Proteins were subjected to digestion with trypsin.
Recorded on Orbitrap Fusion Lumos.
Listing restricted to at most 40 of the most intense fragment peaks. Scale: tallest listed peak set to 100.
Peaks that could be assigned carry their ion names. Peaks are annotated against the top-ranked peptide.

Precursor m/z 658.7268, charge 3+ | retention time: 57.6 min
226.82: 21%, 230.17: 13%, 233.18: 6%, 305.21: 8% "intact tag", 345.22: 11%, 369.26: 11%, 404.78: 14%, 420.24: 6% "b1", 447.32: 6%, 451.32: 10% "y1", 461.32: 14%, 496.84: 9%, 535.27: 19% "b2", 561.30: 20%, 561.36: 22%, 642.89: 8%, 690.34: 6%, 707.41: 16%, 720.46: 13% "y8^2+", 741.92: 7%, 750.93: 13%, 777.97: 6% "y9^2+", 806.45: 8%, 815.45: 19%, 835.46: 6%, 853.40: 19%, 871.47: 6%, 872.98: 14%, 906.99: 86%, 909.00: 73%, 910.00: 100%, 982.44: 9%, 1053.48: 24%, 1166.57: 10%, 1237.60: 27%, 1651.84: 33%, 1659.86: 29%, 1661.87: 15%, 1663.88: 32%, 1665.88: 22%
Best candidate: (+304.21)-DN(+0.98)GGDK(+304.21)LTIK(+304.21) - tentative